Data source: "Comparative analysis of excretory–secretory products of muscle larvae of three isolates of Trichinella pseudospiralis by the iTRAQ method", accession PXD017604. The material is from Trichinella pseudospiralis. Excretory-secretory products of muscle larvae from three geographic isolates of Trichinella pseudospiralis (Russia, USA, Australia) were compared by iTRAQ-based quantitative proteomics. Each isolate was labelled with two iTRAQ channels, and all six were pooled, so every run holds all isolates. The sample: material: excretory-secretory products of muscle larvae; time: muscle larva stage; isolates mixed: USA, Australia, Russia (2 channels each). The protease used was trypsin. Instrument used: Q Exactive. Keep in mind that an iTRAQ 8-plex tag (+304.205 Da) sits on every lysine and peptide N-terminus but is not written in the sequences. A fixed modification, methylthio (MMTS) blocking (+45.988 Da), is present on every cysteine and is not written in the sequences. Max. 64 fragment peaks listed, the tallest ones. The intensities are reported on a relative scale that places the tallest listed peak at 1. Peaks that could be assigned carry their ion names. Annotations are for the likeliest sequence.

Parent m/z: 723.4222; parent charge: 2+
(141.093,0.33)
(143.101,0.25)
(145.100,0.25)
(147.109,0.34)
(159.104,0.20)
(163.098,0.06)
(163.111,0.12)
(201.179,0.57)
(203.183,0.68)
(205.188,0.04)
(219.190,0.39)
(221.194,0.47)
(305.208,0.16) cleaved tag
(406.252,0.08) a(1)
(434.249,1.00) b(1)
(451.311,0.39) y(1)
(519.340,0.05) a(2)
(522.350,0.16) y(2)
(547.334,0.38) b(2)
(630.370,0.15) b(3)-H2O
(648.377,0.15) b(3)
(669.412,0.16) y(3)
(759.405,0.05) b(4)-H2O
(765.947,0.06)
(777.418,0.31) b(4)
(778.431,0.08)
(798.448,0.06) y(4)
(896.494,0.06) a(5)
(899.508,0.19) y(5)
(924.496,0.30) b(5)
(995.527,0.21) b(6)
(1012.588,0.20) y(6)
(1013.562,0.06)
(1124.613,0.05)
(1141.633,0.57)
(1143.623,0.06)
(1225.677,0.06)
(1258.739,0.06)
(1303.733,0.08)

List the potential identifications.
ELTEFAK
Certainty: 99%

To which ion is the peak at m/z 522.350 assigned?
What appears at m/z 522.350 is y(2), namely the last 2 residues (AK), charge 1+.

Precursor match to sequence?
The calculated value is m/z 723.4266, and the resulting error is -6.1 ppm.

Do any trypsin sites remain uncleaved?
None present.

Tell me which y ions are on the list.
y1, y2, y3, y4, y5 and y6.